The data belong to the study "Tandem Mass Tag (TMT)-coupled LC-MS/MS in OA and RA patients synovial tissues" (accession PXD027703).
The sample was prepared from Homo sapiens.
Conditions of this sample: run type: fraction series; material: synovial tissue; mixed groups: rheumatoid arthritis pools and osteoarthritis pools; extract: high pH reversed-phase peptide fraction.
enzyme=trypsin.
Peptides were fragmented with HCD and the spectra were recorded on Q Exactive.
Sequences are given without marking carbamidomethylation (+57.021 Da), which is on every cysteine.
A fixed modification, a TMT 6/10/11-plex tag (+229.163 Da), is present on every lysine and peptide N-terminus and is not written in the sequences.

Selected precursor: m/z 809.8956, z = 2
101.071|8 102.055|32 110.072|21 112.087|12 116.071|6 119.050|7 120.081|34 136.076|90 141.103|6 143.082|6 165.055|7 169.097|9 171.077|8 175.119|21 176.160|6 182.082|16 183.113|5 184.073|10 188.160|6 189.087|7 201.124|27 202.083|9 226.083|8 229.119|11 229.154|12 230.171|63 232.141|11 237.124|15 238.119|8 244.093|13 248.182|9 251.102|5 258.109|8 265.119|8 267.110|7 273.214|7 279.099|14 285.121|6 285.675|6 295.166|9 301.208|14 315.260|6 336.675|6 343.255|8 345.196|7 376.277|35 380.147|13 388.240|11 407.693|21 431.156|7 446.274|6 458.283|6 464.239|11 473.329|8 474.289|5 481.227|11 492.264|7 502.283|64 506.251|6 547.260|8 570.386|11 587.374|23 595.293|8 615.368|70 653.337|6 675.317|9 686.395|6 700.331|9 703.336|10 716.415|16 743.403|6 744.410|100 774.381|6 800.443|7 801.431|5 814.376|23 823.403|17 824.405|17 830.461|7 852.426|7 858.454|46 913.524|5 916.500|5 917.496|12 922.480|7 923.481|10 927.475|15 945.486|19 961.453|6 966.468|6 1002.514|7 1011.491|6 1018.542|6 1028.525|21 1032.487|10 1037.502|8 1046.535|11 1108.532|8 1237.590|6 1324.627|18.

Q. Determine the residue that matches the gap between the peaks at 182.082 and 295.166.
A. Gap 113.084: leucine or isoleucine (L/I), residue mass 113.084.

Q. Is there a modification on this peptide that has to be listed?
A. No.

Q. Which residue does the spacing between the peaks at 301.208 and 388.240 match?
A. The step is 87.032; serine (S) has residue mass 87.032 and matches it.

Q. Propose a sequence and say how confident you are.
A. ASNLENSTYDLY
Chance of being right: 99%
Also possible: -

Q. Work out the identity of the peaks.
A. 744.410 -> b5+ | 136.076 -> Y immonium | 615.368 -> b4+ | 502.283 -> b3+ | 230.171 -> tag ion | 858.454 -> b6+ | 102.055 -> E immonium | 587.374 -> a4+ | 1028.525 -> b8-H2O+ | 945.486 -> b7+ | 1324.627 -> b10+ | 716.415 -> a5+ | 182.082 -> y1+ | 927.475 -> b7-H2O+ | 301.208 -> b1+ | 380.147 -> int(TYD) | 917.496 -> a7+ | 1046.535 -> b8+ | 388.240 -> b2+ | 295.166 -> y2+ | 830.461 -> a6+ | 273.214 -> a1+ | 1018.542 -> a8+ | 474.289 -> a3+

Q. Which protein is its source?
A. Coatomer subunit alpha (COPA, P53621), residues 383 to 394.

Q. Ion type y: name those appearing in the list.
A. y1 and y2.

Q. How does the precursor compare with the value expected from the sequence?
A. The m/z should be 809.8935 in theory, so the error is +2.5 ppm.

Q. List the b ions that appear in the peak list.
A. b1, b2, b3, b4, b5, b6, b7, b8 and b10.